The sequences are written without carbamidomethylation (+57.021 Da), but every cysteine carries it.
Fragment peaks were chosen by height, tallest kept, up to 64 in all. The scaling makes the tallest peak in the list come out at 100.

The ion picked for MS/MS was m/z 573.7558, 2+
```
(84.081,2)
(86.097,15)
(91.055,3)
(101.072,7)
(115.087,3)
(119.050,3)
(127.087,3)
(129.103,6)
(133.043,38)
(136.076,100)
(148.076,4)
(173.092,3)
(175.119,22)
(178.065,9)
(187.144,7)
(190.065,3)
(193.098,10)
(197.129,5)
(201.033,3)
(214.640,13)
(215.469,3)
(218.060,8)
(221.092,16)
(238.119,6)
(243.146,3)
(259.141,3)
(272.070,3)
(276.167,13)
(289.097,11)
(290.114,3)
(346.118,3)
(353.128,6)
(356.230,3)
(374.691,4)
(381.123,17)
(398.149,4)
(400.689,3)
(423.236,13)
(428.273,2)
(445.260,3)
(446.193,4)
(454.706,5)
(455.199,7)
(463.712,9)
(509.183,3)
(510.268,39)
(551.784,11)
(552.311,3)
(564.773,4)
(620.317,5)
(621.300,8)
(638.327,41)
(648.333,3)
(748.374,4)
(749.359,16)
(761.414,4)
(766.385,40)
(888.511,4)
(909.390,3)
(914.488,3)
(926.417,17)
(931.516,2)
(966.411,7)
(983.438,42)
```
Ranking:
  YGCQQSFTR: confident, 99%
Chemical formula: C48H71N15O16S
Calculated monoisotopic mass: 1145.4924 Da
Cleavages seen: 8 of 8
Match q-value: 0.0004
Protein match: Nitrite oxidoreductase, alpha subunit (nxrA, A0A0S4KRS1)
Order not fixed by the main ion series: none
Matched peaks:
```
(84.081,2) <?>
(86.097,15) <?>
(91.055,3) <?>
(101.072,7) <imm(Q)>
(115.087,3) <?>
(119.050,3) <?>
(127.087,3) <?>
(129.103,6) <?>
(133.043,38) <imm(C(cam))>
(136.076,100) <imm(Y)>
(148.076,4) <?>
(173.092,3) <?>
(175.119,22) <y1>
(178.065,9) <?>
(187.144,7) <?>
(190.065,3) <internal-GC-CO>
(193.098,10) <a2>
(197.129,5) <?>
(201.033,3) <?>
(214.640,13) <?>
(215.469,3) <?>
(218.060,8) <internal-GC>
(221.092,16) <b2>
(238.119,6) <?>
(243.146,3) <?>
(259.141,3) <y2-NH3>
(272.070,3) <?>
(276.167,13) <y2>
(289.097,11) <internal-CQ>
(290.114,3) <?>
(346.118,3) <internal-GCQ>
(353.128,6) <a3>
(356.230,3) <?>
(374.691,4) <y6-H2O++>
(381.123,17) <b3>
(398.149,4) <?>
(400.689,3) <?>
(423.236,13) <y3>
(428.273,2) <?>
(445.260,3) <?>
(446.193,4) <?>
(454.706,5) <y7-H2O++>
(455.199,7) <y7-NH3++>
(463.712,9) <y7++>
(509.183,3) <b4>
(510.268,39) <y4>
(551.784,11) <?>
(552.311,3) <?>
(564.773,4) <?>
(620.317,5) <y5-H2O>
(621.300,8) <y5-NH3>
(638.327,41) <y5>
(648.333,3) <?>
(748.374,4) <y6-H2O>
(749.359,16) <y6-NH3>
(761.414,4) <?>
(766.385,40) <y6>
(888.511,4) <?>
(909.390,3) <y7-NH3>
(914.488,3) <?>
(926.417,17) <y7>
(931.516,2) <?>
(966.411,7) <y8-NH3>
(983.438,42) <y8>
```

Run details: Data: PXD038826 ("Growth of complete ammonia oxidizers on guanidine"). Taxon: Candidatus Nitrospira inopinata. The protease used was trypsin. Spectra were acquired by HCD fragmentation; the instrument was Q Exactive HF.